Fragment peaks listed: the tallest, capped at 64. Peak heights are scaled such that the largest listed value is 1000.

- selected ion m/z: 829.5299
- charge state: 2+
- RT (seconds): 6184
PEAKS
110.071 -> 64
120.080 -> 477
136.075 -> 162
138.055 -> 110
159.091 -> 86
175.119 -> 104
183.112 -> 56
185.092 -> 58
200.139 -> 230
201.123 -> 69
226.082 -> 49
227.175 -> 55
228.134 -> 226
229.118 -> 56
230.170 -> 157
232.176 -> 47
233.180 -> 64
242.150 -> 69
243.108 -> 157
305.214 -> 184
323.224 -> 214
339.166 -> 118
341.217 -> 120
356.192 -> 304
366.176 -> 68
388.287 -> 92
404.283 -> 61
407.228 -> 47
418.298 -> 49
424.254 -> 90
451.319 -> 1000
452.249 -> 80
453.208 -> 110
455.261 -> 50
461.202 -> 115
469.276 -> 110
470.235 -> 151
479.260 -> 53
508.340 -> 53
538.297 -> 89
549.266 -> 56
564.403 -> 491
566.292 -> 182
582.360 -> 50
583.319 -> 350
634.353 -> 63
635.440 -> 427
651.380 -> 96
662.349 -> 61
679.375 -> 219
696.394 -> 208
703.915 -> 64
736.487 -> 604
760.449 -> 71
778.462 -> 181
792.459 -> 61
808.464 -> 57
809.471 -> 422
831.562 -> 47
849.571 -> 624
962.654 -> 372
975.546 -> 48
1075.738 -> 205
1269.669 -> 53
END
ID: NLQNLLILTAIK(+304.21)
How sure: 99%
Elemental formula: C70[13C]7H137N17[15N]2O20
Precursor mass error: -0.6 ppm
Intensity explained: 61%
Bond coverage: 10 of 11
Measured neutral mass: 1657.045 Da
Order not fixed by the main ion series: N1-L2
Explained peaks: 451.319 -> y1+ +K(+304.21), 564.403 -> y2+ +I, 635.440 -> y3+ +A, 736.487 -> y4+ +T, 849.571 -> y5+ +L, 962.654 -> y6+ +I, 1075.738 -> y7+ +L, 228.134 -> b2+ +NL, 356.192 -> b3+ +Q, 470.235 -> b4+ +N, 583.319 -> b5+ +L, 831.562 -> y5-H2O+, 339.166 -> b3-NH3+, 453.208 -> b4-NH3+, 566.292 -> b5-NH3+, 679.375 -> b6-NH3+, 792.459 -> b7-NH3+, 200.139 -> a2+, 227.175 -> int LL, 242.150 -> int LQ, 243.108 -> int QN, 341.217 -> int NLL, 469.276 -> int LQNL, 305.214 -> tag ion

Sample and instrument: The biological source of the sample is Homo sapiens. The protease used was trypsin. Recorded with HCD fragmentation (instrument: Orbitrap Exploris 480).